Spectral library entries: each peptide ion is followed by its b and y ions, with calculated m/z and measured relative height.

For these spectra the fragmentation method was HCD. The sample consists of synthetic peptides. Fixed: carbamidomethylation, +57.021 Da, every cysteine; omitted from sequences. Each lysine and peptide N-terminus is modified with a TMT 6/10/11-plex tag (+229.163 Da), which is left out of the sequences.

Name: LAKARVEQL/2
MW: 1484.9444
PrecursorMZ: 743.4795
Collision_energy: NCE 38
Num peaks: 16
132.102 3 y1
343.254 41 b1
414.291 15 b2
421.797 3 b4++
499.847 39 b5++
536.837 2 y7++
549.382 8 b6++
572.356 12 y8++
613.903 100 b7++
644.373 9 y5
677.932 40 b8++
715.410 18 y6
771.549 12 b3
842.586 6 b4
1072.668 12 y7
1143.705 36 y8

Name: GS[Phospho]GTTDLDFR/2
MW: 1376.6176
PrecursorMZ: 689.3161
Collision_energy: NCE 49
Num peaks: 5
175.119 51 y1
287.192 11 b1
322.187 100 y2
437.214 1 y3
550.298 5 y4

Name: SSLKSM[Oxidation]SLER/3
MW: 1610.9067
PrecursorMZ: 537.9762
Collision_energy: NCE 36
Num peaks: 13
175.119 28 y1
317.202 2 b1
404.234 1 b2
417.246 2 y3
437.792 6 b4++
481.308 4 b5++
504.278 2 y4
517.318 100 b3
554.825 2 b6++
598.341 6 b7++
648.363 1 y9++
654.883 4 b8++
719.405 7 b9++

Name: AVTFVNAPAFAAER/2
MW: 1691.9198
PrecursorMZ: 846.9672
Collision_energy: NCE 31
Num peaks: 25
175.119 48 y1
301.207 100 b1
304.162 4 y2
375.199 5 y3
400.276 81 b2
446.236 8 y4
501.323 52 b3
593.304 5 y5
648.392 54 b4
664.341 5 y6
747.460 48 b5
761.394 41 y7
832.431 25 y8
861.503 39 b6
932.540 59 b7
946.474 50 y9
1045.542 32 y10
1100.630 7 b9
1192.611 24 y11
1247.699 4 b10
1293.659 37 y12
1318.736 2 b11
1389.773 2 b12
1392.727 14 y13
1518.815 3 b13

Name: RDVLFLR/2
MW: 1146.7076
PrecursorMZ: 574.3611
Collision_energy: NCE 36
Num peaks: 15
175.119 100 y1
288.203 6 y2
357.229 7 b4++
386.271 19 b1
430.763 19 b5++
435.271 4 y3
487.305 19 b6++
501.298 22 b2
548.355 6 y4
600.367 4 b3
647.424 42 y5
713.451 9 b4
762.451 34 y6
860.519 29 b5
973.603 39 b6

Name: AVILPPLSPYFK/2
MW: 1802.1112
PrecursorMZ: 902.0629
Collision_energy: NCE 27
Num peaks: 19
301.207 8 b1
376.276 5 y1
400.276 17 b2
513.360 33 b3
523.344 3 y2
589.345 16 y8++
626.444 100 b4
645.887 1 y9++
723.497 3 b5
783.460 10 y4
870.492 5 y5
933.633 2 b7
983.576 1 y6
1020.665 3 b8
1080.629 6 y7
1177.682 68 y8
1290.766 9 y9
1403.850 4 y10
1502.918 2 y11